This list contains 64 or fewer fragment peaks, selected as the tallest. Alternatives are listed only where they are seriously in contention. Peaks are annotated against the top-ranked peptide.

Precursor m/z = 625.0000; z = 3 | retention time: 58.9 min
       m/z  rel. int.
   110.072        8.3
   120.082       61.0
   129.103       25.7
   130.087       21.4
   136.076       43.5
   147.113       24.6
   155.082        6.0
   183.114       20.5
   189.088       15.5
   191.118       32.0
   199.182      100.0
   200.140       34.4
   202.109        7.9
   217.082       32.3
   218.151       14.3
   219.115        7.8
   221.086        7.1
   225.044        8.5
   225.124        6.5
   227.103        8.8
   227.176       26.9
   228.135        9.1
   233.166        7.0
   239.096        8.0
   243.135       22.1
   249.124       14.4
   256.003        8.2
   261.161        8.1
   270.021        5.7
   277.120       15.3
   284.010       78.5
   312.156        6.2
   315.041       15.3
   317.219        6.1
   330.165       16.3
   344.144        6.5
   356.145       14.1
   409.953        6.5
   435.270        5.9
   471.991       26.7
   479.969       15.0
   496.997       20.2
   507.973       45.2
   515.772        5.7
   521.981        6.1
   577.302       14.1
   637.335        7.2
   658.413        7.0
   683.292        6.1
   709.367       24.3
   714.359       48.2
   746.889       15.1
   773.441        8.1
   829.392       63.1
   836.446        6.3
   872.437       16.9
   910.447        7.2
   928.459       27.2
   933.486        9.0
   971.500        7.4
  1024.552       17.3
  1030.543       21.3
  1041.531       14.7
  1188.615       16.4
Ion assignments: 147.113 is y1 +K, 218.151 is y2 +A, 577.302 is y5 +MDL, 714.359 is y6 +H, 829.392 is y7 +N[Deamidated], 928.459 is y8 +V, 1188.615 is y10 +FL, 227.176 is b2 +LL, 129.103 is y1-H2O, 130.087 is y1-NH3, 200.140 is y2-H2O, 910.447 is y8-H2O, 199.182 is a2, 312.156 is int LSE-H2O, 330.165 is int LSE, 110.072 is imm. H, 120.082 is imm. F
Likeliest peptide: LLSEIEFLVN[Deamidated]HMDLAK
Probability: 99%
PTMs: deamidation on N10
Formula: C85H137N19O26S
Protein match: Exocyst complex component 1 (EXOC1, Q9NV70)
Location: 269-284
Organism: Homo sapiens
Precursor neutral mass: 1871.978 Da
Residues whose order the peaks leave open: S3-E6, F7-L8, M12-L14

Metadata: The origin of the sample is Homo sapiens. Proteins were proteolysed with trypsin. Fragmentation method: HCD.